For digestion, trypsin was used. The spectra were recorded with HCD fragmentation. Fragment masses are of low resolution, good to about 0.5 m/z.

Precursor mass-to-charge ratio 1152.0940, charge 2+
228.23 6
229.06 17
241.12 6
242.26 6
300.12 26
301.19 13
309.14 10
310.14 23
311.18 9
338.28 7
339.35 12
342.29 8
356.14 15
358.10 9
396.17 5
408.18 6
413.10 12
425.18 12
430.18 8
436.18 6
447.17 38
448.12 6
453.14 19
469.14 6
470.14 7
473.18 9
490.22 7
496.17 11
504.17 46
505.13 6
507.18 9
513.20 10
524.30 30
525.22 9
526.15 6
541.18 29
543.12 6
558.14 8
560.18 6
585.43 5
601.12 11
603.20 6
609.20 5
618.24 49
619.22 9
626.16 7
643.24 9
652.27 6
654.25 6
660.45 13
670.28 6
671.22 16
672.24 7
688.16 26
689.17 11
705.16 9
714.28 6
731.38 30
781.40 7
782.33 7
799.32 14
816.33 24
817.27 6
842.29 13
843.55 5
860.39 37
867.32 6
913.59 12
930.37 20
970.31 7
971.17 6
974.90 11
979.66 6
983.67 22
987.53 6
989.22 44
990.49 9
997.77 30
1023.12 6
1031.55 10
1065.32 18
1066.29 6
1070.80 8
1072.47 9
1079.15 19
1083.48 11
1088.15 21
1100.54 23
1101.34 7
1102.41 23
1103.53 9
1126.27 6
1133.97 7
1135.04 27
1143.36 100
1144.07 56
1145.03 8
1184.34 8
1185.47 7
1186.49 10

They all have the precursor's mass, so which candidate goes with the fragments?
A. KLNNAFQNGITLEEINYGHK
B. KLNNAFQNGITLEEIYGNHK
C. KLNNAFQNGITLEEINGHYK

C

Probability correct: 99%
Assignments: 310.14 = y2, 338.28 = b3-H2O, 356.14 = b3, 430.18 = y3-NH3, 447.17 = y3, 448.12 = y3 isotope, 453.14 = b4-NH3, 470.14 = b4, 504.17 = y4, 505.13 = y4 isotope, 513.20 = a5, 541.18 = b5, 618.24 = y5, 619.22 = y5 isotope, 670.28 = b6-H2O, 671.22 = b6-NH3, 672.24 = b6-NH3 isotope, 688.16 = b6, 689.17 = b6 isotope, 714.28 = y6-NH3, 731.38 = y6, 799.32 = b7-NH3, 816.33 = b7, 817.27 = b7 isotope, 842.29 = y7-H2O, 860.39 = y7, 930.37 = b8, 970.31 = b9-NH3, 987.53 = b9, 989.22 = y8, 1031.55 = y18++, 1072.47 = a10, 1079.15 = b19++ or y19-H2O++, 1083.48 = b10-NH3, 1088.15 = y19++, 1100.54 = b10, 1102.41 = y9, 1103.53 = y9 isotope, 1143.36 = p-H2O++, 1144.07 = p-NH3++, 1186.49 = y10-NH3